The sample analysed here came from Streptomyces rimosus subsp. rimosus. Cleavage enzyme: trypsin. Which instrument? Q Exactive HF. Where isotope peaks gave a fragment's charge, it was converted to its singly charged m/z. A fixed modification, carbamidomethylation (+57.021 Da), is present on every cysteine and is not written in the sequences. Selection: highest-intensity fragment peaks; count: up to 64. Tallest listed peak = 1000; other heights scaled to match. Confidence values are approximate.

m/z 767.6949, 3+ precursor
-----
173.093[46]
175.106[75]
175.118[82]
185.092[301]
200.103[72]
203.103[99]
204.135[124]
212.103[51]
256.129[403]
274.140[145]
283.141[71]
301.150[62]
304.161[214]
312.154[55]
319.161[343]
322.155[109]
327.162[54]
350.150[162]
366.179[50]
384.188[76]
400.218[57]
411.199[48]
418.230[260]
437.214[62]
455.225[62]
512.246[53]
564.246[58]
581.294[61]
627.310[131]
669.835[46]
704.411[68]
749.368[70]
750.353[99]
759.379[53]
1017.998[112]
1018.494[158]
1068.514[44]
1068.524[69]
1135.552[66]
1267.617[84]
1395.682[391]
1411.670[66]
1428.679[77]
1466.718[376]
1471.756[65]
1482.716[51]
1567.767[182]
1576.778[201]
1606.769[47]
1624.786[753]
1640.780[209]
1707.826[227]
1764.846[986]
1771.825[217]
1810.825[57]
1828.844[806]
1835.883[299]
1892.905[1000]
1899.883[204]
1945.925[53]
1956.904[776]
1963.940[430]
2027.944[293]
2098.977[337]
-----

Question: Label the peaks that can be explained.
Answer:
ion	m/z
int(TA)	173.093
a(2)	175.106
y(1)	175.118
b(2)-18	185.092
int(AAG)	200.103
b(2)	203.103
b(3)-18	256.129
b(3)	274.140
int(GAPG)	283.141
int(TAAG)	301.150
y(2)	304.161
b(5)-18	384.188
b(6)-18	455.225
b(7)-18	512.246
y(5)	627.310
y(13)(2+)	669.835
y(9)	1068.524
y(12)	1267.617
y(14)	1395.682
y(15)	1466.718
y(16)	1567.767
y(17)-18	1606.769
y(17)	1624.786
y(18)-64	1707.826
y(19)-64	1764.846
b(21)	1771.825
y(19)-18	1810.825
y(19)	1828.844
y(20)-64	1835.883
y(21)-64	1892.905
y(20)	1899.883
y(21)	1956.904
y(22)-64	1963.940
y(22)	2027.944
y(23)	2098.977

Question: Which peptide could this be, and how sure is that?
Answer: {"TTAAGAGM(+15.99)GTAGAAGAPGMRPPEER": "99%"}